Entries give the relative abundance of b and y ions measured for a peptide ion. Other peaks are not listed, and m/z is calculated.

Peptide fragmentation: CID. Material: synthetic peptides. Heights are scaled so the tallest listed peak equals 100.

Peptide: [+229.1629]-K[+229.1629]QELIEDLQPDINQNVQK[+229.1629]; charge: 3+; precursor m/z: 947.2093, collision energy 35
moz=376.276 abundance=6 ion=y1
moz=422.768 abundance=3 ion=b3^2
moz=479.310 abundance=3 ion=b4^2
moz=480.277 abundance=2 ion=y6^2
moz=504.334 abundance=11 ion=y2
moz=535.852 abundance=4 ion=b5^2
moz=536.819 abundance=1 ion=y7^2
moz=600.374 abundance=7 ion=b6^2
moz=603.403 abundance=5 ion=y3
moz=642.859 abundance=33 ion=y9^2
moz=657.887 abundance=48 ion=b7^2
moz=706.888 abundance=3 ion=y10^2
moz=714.429 abundance=21 ion=b8^2
moz=717.446 abundance=9 ion=y4
moz=778.458 abundance=100 ion=b9^2
moz=826.985 abundance=3 ion=b10^2
moz=845.504 abundance=6 ion=y5
moz=884.498 abundance=11 ion=b11^2
moz=959.547 abundance=10 ion=y6
moz=998.062 abundance=5 ion=b13^2
moz=998.549 abundance=3 ion=y15^2
moz=1062.091 abundance=4 ion=b14^2
moz=1070.697 abundance=3 ion=b5
moz=1072.631 abundance=6 ion=y7
moz=1119.113 abundance=5 ion=b15^2
moz=1168.647 abundance=15 ion=b16^2
moz=1187.658 abundance=3 ion=y8
moz=1199.740 abundance=2 ion=b6
moz=1232.676 abundance=9 ion=b17^2
moz=1284.711 abundance=58 ion=y9
moz=1314.767 abundance=4 ion=b7
moz=1412.770 abundance=3 ion=y10
moz=1427.851 abundance=5 ion=b8
moz=1525.854 abundance=5 ion=y11
moz=1555.910 abundance=21 ion=b9
moz=1640.880 abundance=1 ion=y12

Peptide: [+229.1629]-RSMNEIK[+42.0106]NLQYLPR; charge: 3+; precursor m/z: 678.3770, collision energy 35
moz=237.155 abundance=1 ion=b2^2
moz=272.172 abundance=18 ion=y2
moz=274.663 abundance=1 ion=y4^2
moz=359.697 abundance=10 ion=b4^2
moz=385.256 abundance=10 ion=y3
moz=386.271 abundance=5 ion=b1
moz=395.235 abundance=2 ion=y6^2
moz=424.218 abundance=69 ion=b5^2
moz=473.303 abundance=1 ion=b2
moz=480.760 abundance=21 ion=b6^2
moz=537.309 abundance=3 ion=y8^2
moz=548.319 abundance=32 ion=y4
moz=565.813 abundance=66 ion=b7^2
moz=593.851 abundance=2 ion=y9^2
moz=604.344 abundance=3 ion=b3
moz=622.835 abundance=100 ion=b8^2
moz=658.372 abundance=62 ion=y10^2
moz=718.387 abundance=5 ion=b4
moz=743.406 abundance=73 ion=b10^2
moz=789.462 abundance=27 ion=y6
moz=824.938 abundance=57 ion=b11^2
moz=847.429 abundance=13 ion=b5
moz=881.480 abundance=36 ion=b12^2
moz=903.505 abundance=46 ion=y7
moz=930.006 abundance=6 ion=b13^2
moz=960.513 abundance=17 ion=b6
moz=1073.610 abundance=21 ion=y8
moz=1130.619 abundance=4 ion=b7
moz=1186.694 abundance=8 ion=y9
moz=1244.662 abundance=2 ion=b8
moz=1315.737 abundance=2 ion=y10
moz=1357.746 abundance=1 ion=b9

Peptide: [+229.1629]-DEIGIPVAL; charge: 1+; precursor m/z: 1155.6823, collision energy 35
moz=345.197 abundance=3 ion=b1
moz=474.240 abundance=9 ion=b2
moz=587.324 abundance=11 ion=b3
moz=644.345 abundance=46 ion=b4
moz=757.429 abundance=100 ion=b5
moz=811.492 abundance=1 ion=y8
moz=854.482 abundance=4 ion=b6
moz=953.551 abundance=21 ion=b7
moz=1024.588 abundance=27 ion=b8

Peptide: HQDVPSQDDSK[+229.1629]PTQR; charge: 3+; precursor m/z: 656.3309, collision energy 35
moz=266.125 abundance=7 ion=b2
moz=303.178 abundance=1 ion=y2
moz=381.152 abundance=8 ion=b3
moz=473.288 abundance=24 ion=y6^2
moz=480.220 abundance=18 ion=b4
moz=501.278 abundance=7 ion=y4
moz=530.801 abundance=24 ion=y7^2
moz=577.273 abundance=2 ion=b5
moz=588.315 abundance=5 ion=y8^2
moz=695.860 abundance=6 ion=y10^2
moz=733.857 abundance=7 ion=b11^2
moz=744.386 abundance=90 ion=y11^2
moz=793.920 abundance=37 ion=y12^2
moz=832.908 abundance=1 ion=b13^2
moz=851.434 abundance=100 ion=y13^2
moz=896.937 abundance=4 ion=b14^2
moz=907.390 abundance=21 ion=b8
moz=915.463 abundance=49 ion=y14^2
moz=945.568 abundance=3 ion=y6
moz=1022.417 abundance=7 ion=b9

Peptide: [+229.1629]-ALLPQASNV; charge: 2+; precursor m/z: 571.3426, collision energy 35
moz=232.129 abundance=9 ion=y2
moz=301.207 abundance=1 ion=b1
moz=319.161 abundance=7 ion=y3
moz=390.198 abundance=6 ion=y4
moz=414.291 abundance=6 ion=b2
moz=527.375 abundance=100 ion=b3
moz=615.310 abundance=56 ion=y6
moz=728.394 abundance=3 ion=y7
moz=752.487 abundance=26 ion=b5
moz=823.524 abundance=24 ion=b6
moz=910.556 abundance=26 ion=b7
moz=1024.599 abundance=1 ion=b8

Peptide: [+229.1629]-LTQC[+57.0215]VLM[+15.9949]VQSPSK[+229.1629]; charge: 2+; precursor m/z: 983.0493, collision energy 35
moz=343.254 abundance=15 ion=b1
moz=376.276 abundance=21 ion=y1
moz=444.302 abundance=12 ion=b2
moz=463.308 abundance=6 ion=y2
moz=560.361 abundance=100 ion=y3
moz=572.361 abundance=20 ion=b3
moz=617.357 abundance=2 ion=y9^2
moz=647.393 abundance=85 ion=y4
moz=732.391 abundance=38 ion=b4
moz=775.451 abundance=53 ion=y5
moz=811.926 abundance=1 ion=y12^2
moz=831.460 abundance=64 ion=b5
moz=874.520 abundance=51 ion=y6
moz=944.544 abundance=78 ion=b6
moz=1021.555 abundance=19 ion=y7
moz=1091.579 abundance=35 ion=b7
moz=1134.639 abundance=26 ion=y8
moz=1190.647 abundance=39 ion=b8
moz=1233.707 abundance=10 ion=y9
moz=1318.706 abundance=35 ion=b9
moz=1393.738 abundance=11 ion=y10
moz=1405.738 abundance=30 ion=b10
moz=1521.797 abundance=5 ion=y11
moz=1589.823 abundance=4 ion=b12
moz=1622.844 abundance=12 ion=y12

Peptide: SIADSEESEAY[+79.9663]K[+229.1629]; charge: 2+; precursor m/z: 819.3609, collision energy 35
moz=272.160 abundance=3 ion=b3
moz=376.276 abundance=39 ion=y1
moz=387.187 abundance=5 ion=b4
moz=474.219 abundance=6 ion=b5
moz=518.234 abundance=2 ion=y6^2
moz=582.755 abundance=2 ion=y7^2
moz=603.262 abundance=12 ion=b6
moz=619.305 abundance=84 ion=y2
moz=626.271 abundance=10 ion=y8^2
moz=683.784 abundance=18 ion=y9^2
moz=690.343 abundance=92 ion=y3
moz=719.303 abundance=65 ion=y10^2
moz=732.305 abundance=23 ion=b7
moz=775.845 abundance=100 ion=y11^2
moz=906.417 abundance=88 ion=y5
moz=948.379 abundance=15 ion=b9
moz=1019.416 abundance=16 ion=b10
moz=1035.460 abundance=27 ion=y6
moz=1164.502 abundance=9 ion=y7
moz=1251.534 abundance=18 ion=y8
moz=1262.446 abundance=29 ion=b11
moz=1366.561 abundance=7 ion=y9
moz=1437.598 abundance=3 ion=y10